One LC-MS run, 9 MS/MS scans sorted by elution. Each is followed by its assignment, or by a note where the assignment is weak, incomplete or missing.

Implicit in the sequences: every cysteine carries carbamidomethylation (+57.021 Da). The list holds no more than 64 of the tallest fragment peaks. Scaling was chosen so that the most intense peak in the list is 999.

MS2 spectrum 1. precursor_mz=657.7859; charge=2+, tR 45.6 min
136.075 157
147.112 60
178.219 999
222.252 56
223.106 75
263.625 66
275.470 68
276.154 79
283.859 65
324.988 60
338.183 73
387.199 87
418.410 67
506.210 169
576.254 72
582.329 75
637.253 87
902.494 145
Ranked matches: not identified
Observed mass: 1313.557 Da

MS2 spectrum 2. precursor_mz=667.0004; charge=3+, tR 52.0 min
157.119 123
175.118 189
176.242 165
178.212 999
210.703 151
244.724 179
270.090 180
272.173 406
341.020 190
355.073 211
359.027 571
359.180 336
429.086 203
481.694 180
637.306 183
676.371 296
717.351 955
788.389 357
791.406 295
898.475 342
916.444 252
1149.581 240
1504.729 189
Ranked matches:
1. MALK[GG]HMGSIQAPTGDTAR	low
Observed mass: 1997.979 Da
Identified fragments: y1 +R at 175.12, y7 at 717.35, y7^2+ at 359.18, y8 +A at 788.39, y9 +Q at 916.44

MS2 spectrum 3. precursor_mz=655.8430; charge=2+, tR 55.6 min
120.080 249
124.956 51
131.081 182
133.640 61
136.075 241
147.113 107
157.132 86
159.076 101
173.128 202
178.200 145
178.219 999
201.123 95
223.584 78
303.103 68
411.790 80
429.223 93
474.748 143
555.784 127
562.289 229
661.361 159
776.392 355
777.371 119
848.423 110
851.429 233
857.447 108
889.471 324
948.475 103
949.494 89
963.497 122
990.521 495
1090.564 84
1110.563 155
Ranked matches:
1. ISFVDCSK[GG]IK	low
2. ISFVDCSKIK[GG]	very low
The doubt is over which residue is modified.
Observed mass: 1309.671 Da
Identified fragments, assuming the first: y1 +K at 147.11, y7 at 963.50, y8 +F at 1110.56, y8^2+ at 555.78, b2 +IS at 201.12, b5 +FVD at 562.29, a2 at 173.13, Imm-F at 120.08

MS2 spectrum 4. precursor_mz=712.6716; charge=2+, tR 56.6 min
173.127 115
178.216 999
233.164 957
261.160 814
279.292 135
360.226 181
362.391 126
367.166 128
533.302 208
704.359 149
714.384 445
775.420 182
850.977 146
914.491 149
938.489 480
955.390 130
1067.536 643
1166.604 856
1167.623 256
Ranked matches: not identified
Observed mass: 1423.329 Da

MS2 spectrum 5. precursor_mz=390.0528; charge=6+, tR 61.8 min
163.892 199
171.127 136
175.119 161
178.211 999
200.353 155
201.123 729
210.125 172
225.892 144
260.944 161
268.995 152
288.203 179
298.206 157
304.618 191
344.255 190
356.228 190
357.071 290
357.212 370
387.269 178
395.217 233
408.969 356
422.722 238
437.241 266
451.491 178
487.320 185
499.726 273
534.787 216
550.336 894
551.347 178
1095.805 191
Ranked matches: unidentified
Observed mass: 2334.273 Da

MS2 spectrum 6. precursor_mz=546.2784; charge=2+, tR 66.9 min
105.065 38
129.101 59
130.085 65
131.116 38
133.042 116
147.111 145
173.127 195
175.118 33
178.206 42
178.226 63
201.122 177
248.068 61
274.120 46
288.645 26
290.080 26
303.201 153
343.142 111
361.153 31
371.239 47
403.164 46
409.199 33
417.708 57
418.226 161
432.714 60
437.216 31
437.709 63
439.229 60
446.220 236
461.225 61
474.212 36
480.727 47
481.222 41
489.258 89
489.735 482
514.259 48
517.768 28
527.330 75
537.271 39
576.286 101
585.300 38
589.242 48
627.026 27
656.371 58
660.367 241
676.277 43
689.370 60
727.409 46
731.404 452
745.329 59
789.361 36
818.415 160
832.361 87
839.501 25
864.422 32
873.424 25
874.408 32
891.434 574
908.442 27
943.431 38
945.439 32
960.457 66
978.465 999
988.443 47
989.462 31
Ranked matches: unidentified
Observed mass: 1090.542 Da

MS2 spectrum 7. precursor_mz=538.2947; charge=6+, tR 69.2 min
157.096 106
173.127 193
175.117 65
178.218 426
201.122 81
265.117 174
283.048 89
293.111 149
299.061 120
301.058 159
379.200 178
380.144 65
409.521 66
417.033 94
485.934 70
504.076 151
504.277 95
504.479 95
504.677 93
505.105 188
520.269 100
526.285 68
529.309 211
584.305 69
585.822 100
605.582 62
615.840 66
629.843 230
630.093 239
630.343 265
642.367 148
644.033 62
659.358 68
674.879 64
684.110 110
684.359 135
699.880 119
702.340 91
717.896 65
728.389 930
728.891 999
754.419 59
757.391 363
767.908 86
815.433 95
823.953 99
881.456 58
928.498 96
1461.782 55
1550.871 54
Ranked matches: none found
Observed mass: 3223.725 Da

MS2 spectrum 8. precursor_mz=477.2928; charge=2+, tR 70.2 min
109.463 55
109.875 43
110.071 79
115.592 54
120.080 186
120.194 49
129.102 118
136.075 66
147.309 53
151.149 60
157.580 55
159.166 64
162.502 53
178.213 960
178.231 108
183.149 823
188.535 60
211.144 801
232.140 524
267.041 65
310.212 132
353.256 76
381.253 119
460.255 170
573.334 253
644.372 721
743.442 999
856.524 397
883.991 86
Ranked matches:
1. PLVALLDGR	high
Theoretical neutral mass: 952.5706 Da
Intensity explained: 69%
Observed mass: 952.571 Da
Identified fragments: y2 +GR at 232.14, y4 +LD at 460.26, y5 +L at 573.33, y6 +A at 644.37, y7 +V at 743.44, y8 +L at 856.52, b2 +PL at 211.14, b3 +V at 310.21, b4 +A at 381.25, a2 at 183.15, a4 at 353.26

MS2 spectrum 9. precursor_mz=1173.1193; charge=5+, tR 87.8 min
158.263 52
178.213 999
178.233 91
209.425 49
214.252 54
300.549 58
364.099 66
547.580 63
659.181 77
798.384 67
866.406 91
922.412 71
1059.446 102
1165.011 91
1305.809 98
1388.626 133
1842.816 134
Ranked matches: no reliable match
Observed mass: 5860.560 Da

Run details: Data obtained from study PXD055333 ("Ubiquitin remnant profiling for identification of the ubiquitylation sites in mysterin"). The sample was obtained from Homo sapiens. The protein sample was treated with trypsin for digestion. Mass spectrometer Orbitrap Fusion Lumos, fragmentation HCD.